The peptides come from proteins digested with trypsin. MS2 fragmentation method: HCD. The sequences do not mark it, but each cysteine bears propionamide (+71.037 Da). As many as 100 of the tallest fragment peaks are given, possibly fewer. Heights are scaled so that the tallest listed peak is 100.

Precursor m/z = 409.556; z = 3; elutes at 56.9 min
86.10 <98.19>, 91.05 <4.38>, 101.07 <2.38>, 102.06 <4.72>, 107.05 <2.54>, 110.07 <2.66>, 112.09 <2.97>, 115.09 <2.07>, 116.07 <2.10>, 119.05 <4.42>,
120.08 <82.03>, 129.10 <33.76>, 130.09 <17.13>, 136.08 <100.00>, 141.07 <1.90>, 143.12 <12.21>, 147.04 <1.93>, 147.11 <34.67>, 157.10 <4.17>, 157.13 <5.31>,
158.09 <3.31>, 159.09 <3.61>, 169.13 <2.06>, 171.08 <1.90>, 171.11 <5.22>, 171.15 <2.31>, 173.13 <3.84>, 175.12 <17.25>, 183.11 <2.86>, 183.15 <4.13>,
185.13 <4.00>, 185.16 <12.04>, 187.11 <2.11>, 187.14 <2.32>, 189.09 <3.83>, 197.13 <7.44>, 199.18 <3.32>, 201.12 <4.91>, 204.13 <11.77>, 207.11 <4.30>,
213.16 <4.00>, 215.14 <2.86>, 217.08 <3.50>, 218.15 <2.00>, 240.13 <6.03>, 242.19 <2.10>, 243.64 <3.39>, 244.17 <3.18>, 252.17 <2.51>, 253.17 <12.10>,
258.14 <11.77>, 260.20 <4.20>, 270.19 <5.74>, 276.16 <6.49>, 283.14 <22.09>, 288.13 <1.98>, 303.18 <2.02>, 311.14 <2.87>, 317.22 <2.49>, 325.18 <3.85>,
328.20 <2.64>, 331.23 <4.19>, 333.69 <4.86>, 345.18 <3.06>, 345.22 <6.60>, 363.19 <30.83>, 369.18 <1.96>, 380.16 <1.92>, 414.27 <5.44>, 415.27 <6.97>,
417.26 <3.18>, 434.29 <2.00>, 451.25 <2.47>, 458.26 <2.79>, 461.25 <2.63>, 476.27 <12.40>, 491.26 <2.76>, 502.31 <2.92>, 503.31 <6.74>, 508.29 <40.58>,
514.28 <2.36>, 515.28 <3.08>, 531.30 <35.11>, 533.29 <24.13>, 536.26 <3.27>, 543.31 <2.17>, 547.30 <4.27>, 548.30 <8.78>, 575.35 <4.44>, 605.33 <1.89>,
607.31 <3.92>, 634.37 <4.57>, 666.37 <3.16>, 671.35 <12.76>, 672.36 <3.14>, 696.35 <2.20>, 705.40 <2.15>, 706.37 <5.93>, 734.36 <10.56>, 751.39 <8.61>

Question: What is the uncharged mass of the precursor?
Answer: M = (m/z − 1.00728) × 3 = 1225.646 Da.

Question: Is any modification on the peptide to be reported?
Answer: No, none to report.

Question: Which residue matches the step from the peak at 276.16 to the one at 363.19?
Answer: Difference 87.03, in line with serine (S) (residue mass 87.03).

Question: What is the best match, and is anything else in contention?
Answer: IRFNYGLSEK, probability 99%

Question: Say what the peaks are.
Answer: Imm-Y (136.08) | Imm-L/I (86.10) | Imm-F (120.08) | b4 (531.30) | y1 (147.11) | y1-H2O (129.10) | y3 (363.19) | y5 (533.29) | y1-NH3 (130.09) | y4 (476.27) | int. GL-CO (143.12) | b2-NH3 (253.17) | y2-H2O (258.14) | b6-NH3 (734.36) | b6 (751.39) | a4 (503.31) | y2 (276.16) | b2 (270.19) | int. GL (171.11) | int. LS (201.12) | Imm-E (102.06) | int. LS-CO (173.13) | int. SE-CO (189.09) | int. SE (217.08) | b3 (417.26) | y5-H2O (515.28) | y3-H2O (345.18) | Imm-R-NH3 (112.09) | int. LS-H2O (183.11) | y4-H2O (458.26) | b4-NH3 (514.28) | y6 (696.35)

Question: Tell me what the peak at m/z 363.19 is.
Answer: The signal at m/z 363.19 corresponds to y3, namely the last 3 residues (SEK), charge 1+.

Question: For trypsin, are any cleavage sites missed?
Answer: Count: 1. Location: after R2.

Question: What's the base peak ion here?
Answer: What appears at m/z 136.08 is Imm-Y, namely the immonium ion of tyrosine.